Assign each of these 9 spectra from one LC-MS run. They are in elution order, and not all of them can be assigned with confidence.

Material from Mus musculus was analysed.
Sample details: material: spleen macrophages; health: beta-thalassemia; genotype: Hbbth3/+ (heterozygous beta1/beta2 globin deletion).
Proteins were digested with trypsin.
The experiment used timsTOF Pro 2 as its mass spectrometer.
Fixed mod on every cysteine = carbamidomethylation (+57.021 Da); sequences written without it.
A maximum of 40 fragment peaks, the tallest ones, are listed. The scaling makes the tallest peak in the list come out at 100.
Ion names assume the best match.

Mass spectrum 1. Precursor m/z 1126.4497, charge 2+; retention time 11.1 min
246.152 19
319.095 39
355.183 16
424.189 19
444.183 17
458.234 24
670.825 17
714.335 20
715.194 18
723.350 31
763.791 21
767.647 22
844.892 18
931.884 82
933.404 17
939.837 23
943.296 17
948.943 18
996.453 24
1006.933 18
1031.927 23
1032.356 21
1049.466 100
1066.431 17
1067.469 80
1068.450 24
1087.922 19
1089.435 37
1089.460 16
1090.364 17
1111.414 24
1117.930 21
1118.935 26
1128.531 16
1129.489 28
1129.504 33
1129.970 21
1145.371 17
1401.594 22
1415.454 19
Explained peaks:
y(2) 246.152
b(2) 319.095
y(4) 458.234
y(7) 723.350
y(22)^2 931.884
y(24)^2 1031.927
y(11) 1049.466
prec-NH3^2 1117.930
Sequence: [+42.0106]-M[+15.9949]EAPGSGGGDGGGDPGGDGAHPDAR, 90%
Modified residues: acetylation on the N-terminus and oxidation on M1
Bond coverage: 7 of 24
Source protein: Phosphatidylinositol 3,4,5-trisphosphate-dependent Rac exchanger 1 protein (Prex1, Q69ZK0)
Taxon: Mus musculus

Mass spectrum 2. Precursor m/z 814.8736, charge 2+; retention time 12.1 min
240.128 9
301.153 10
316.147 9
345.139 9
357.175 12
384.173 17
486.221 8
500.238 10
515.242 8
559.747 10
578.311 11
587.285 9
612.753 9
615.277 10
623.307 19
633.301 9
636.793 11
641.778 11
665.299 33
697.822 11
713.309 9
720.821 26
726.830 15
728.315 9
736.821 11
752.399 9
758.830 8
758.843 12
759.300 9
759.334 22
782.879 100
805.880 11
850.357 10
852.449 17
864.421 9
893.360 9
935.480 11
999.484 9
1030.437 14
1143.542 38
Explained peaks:
b(4) 357.175
b(5) 486.221
y(8)^2 500.238
b(11)-NH3^2 559.747
y(5) 623.307
y(11)^2 636.793
y(12)^2 665.299
b(8)-CH4SO 713.309
y(13)-H2O^2 720.821
b(8)-H2O 759.300
prec-CH4SO^2 782.879
prec-H2O^2 805.880
y(7) 852.449
y(8)-CH4SO 935.480
y(8) 999.484
y(10) 1143.542
Sequence: LGEGEGSM[+15.9949]TKEEFAK, 90%
Modified residues: oxidation on M8
Bond coverage: 6 of 14
Source protein: Sorting nexin-5 (Snx5, Q9D8U8)
Taxon: Mus musculus

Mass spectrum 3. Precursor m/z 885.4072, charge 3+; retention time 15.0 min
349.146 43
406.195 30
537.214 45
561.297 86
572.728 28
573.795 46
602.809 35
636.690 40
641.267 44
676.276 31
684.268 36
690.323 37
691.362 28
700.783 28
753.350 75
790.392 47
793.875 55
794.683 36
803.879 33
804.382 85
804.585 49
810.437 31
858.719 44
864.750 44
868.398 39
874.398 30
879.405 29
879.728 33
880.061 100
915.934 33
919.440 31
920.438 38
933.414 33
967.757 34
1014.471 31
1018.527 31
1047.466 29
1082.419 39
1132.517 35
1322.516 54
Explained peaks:
y(5) 561.297
b(13)^2 753.350
y(7) 790.392
b(14)^2 803.879
b(15)^2 868.398
prec-H2O^3 879.405
prec-NH3^3 879.728
prec-NH3^3 13C 880.061
y(8) 919.440
b(18)^2 1047.466
y(10)-NH3 1132.517
Sequence: KKPFM[+15.9949]LDEEGDAQTEETQPSETK, 60% / other, 40%

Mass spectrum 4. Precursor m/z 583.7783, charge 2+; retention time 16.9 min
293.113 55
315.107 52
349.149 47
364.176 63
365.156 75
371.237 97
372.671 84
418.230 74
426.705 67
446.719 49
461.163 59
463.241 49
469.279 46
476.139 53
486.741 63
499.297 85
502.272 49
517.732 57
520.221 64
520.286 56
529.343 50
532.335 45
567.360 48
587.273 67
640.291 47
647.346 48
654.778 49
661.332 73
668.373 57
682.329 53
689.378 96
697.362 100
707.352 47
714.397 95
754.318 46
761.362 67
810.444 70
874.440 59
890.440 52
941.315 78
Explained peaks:
b(2) 293.113
y(3) 371.237
y(7)-NH3^2 372.671
y(5) 499.297
y(7)-CH4SO 697.362
y(7) 761.362
y(8)-CH4SO 810.444
y(8) 874.440
Sequence: YEIM[+15.9949]DGAPVR, 90%
Modified residues: oxidation on M4
Bond coverage: 4 of 9
Source protein: Vacuolar protein sorting-associated protein 26B (Vps26b, Q8C0E2)
Taxon: Mus musculus

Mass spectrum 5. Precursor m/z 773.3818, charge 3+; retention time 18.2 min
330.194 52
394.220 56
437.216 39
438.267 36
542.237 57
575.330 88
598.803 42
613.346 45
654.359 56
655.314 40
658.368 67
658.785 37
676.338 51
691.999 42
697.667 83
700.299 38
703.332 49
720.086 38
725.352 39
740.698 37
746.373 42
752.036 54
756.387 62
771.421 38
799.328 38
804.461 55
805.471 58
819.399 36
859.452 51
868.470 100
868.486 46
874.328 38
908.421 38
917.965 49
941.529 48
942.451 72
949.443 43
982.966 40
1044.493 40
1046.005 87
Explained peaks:
b(11)-H2O^2 542.237
b(6) 700.299
y(6) 771.421
y(7) 868.470
y(8)-CH4SO 941.529
y(19)^2 1046.005
Sequence: VQGHDYEAGGSVIHPLNLHM[+15.9949]K, 60% / other, 40%

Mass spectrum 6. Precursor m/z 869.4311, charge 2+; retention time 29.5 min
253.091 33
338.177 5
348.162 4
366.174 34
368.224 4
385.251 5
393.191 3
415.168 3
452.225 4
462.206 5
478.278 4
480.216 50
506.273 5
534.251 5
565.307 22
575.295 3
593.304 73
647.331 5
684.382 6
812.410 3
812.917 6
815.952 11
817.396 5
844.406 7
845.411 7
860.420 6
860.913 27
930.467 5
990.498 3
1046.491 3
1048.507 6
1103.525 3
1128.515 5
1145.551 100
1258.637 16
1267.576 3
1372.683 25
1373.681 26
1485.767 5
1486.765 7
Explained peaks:
b(2) 253.091
a(3) 338.177
b(3)-H2O 348.162
b(3) 366.174
y(3)-NH3 368.224
y(3) 385.251
a(4) 452.225
b(4)-H2O 462.206
int. HINL 478.278
b(4) 480.216
a(5) 565.307
b(5)-H2O 575.295
b(5) 593.304
y(6) 684.382
y(7) 844.406
y(7) 13C 845.411
prec-H2O^2 860.420
prec-NH3^2 860.913
y(9) 1048.507
y(10)-NH3 1128.515
y(10) 1145.551
y(11) 1258.637
y(12) 1372.683
y(12) 13C 1373.681
y(13) 1485.767
y(13) 13C 1486.765
Sequence: DHINLPGFCGQNPLR, 99%
Modified residues: only the fixed ones
Bond coverage: 8 of 14

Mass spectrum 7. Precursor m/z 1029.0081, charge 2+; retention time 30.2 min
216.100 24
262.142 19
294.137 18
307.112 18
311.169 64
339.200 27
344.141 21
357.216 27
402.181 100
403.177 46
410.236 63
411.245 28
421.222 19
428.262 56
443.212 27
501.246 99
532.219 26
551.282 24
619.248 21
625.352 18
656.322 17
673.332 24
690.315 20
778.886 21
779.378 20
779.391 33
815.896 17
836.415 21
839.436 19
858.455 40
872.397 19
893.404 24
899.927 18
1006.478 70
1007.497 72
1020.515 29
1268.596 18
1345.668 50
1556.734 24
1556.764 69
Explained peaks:
int. VPN 311.169
b(3) 402.181
b(4) 501.246
y(9)-H2O^2 551.282
y(11)^2 673.332
y(13)^2 778.886
y(13)^2 13C 779.391
y(7) 893.404
y(15)-NH3^2 899.927
y(11) 1345.668
y(13) 1556.764
Sequence: LQCVPNPELLQTEDCLK, 90%
Modified residues: only the fixed ones
Bond coverage: 4 of 16
Source protein: Protein VAC14 homolog (Vac14, Q80WQ2)
Taxon: Mus musculus

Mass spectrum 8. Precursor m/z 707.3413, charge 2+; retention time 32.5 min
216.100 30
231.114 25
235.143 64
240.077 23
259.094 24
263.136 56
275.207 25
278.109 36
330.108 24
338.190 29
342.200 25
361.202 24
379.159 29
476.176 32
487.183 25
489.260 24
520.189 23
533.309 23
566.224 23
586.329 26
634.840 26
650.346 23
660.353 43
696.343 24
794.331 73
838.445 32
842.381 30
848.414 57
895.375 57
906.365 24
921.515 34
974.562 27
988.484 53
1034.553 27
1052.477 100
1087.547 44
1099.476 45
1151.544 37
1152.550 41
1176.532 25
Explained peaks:
a(2) 235.143
b(2) 263.136
y(4) 586.329
y(6) 848.414
y(8) 1052.477
y(9)-CH4SO 1087.547
y(9) 1151.544
y(9) 13C 1152.550
Sequence: YVVGM[+15.9949]FDLYYK, 90%
Modified residues: oxidation on M5
Bond coverage: 4 of 10
Source protein: Polyunsaturated fatty acid lipoxygenase ALOX15 (Alox15, P39654)
Taxon: Mus musculus

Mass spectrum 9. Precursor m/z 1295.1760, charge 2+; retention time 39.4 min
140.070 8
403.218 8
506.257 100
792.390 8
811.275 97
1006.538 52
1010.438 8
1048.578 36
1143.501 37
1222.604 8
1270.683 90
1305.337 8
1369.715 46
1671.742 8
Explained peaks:
y(4) 506.257
y(10) 1048.578
b(11) 1270.683
b(12) 1369.715
Sequence: CIVVEEGKEILVGDVGATITDPFK, 60% / other, 40%